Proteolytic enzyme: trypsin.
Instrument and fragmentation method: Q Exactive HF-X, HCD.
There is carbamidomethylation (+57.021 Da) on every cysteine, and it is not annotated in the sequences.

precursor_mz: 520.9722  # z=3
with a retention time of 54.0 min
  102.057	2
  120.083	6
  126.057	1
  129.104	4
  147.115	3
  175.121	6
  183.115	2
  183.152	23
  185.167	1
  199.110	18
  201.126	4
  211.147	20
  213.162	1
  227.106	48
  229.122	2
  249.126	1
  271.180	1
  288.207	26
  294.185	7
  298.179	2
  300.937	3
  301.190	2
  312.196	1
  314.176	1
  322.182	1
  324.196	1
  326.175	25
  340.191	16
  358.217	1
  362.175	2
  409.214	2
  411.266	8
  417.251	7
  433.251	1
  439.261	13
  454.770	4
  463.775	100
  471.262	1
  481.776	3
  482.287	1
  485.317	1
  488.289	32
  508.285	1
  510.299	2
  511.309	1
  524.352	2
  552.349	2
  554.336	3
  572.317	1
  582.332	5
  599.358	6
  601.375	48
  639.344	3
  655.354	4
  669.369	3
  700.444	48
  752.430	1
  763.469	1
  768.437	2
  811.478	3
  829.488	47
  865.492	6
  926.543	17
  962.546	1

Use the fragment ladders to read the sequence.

The uncharged mass of the precursor at m/z 520.9722 (3+) is 1559.895 Da.

Series: y; read from: C-terminus; start: water plus a proton (19.018):
y1 147.115: +128.097 = K
y2 294.185: +147.070 = F
y3 409.214: +115.029 = D
y4 508.285: +99.071 = V
y5 655.354: +147.069 = F
y6 768.437: +113.083 = L/I
y7 865.492: +97.055 = P
y8 962.546: +97.054 = P
Gap between the last y ion and the whole peptide (MH+): 598.36 = an unassigned stretch

b series from the N-terminal end, starting value H+ (1.007):
b ion 485.317: +484.310 = an unassigned stretch
b ion 599.358: +114.041 = N

From these steps alone: (484.310 Da)NPPLFVDFK. L = Leu or Ile.

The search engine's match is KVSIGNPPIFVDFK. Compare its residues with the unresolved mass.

484.310 Da is KVSIG, whose residues add up to 484.301.
Its calculated mass is 1559.871 Da, and the precursor gives 1559.895.

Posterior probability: 99%
Peak annotations:
120.08 immonium F
129.10 y1-H2O
147.12 y1
211.15 b2-NH3
294.19 y2
298.18 b3-NH3
409.21 y3
411.27 b4-NH3
433.25 y7++
481.78 y8++
485.32 b5
508.29 y4
582.33 b6-NH3
599.36 b6
655.35 y5
768.44 y6
865.49 y7
962.55 y8
Probably co-isolated: LPEVLAELR [z=2] - y1 175.12, y2 288.21, b3 340.19, y3 417.25, b4 439.26, y4 488.29, b5 552.35, y5 601.38, y6 700.44, b7 752.43, y7 829.49, y8 926.54